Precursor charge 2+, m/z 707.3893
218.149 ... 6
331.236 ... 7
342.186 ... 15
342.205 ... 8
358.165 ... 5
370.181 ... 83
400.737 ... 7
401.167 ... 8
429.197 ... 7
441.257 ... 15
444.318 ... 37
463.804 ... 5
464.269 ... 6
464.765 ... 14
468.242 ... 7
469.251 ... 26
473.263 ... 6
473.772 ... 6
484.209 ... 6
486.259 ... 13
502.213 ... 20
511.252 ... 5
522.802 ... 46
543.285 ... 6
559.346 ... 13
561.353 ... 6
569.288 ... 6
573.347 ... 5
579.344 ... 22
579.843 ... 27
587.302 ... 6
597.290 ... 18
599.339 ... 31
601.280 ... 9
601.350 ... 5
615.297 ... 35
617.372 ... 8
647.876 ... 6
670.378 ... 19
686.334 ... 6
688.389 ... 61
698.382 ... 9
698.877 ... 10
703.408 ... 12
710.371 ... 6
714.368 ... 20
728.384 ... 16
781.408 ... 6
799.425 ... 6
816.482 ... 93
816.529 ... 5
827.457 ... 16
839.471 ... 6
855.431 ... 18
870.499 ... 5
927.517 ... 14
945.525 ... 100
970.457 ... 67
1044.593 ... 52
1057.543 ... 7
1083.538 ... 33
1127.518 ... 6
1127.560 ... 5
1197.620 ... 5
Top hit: C[Pyro-carbamidomethyl]LLVEKEDILAK
Estimated confidence: 0.70
Other contenders: another sequence or form - 0.30
Neutral mass: 1412.764 Da
Annotated peaks: y2 (218.149) | y3 (331.236) | a3 (342.186) | internal LVE (342.205) | internal EDI (358.165) | b3 (370.181) | a4 (441.257) | y4 (444.318) | y8-H2O^2+ (464.269) | b4 (469.251) | y8^2+ (473.263) | internal VEKE (486.259) | internal EKED (502.213) | y9^2+ (522.802) | y5 (559.346) | y10^2+ (579.344) | y10^2+ 13C (579.843) | y6-H2O (670.378) | y6 (688.389) | p-H2O^2+ (698.382) | p-NH3^2+ (698.877) | y7 (816.482) | b7 (855.431) | y8-H2O (927.517) | y8 (945.525) | b8 (970.457) | y9 (1044.593) | b9 (1083.538)

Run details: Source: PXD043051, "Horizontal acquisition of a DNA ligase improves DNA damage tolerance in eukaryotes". Sample origin: Adineta vaga. Sample details: material: whole animal soluble protein extract. Protease used: trypsin. Which instrument? timsTOF Pro.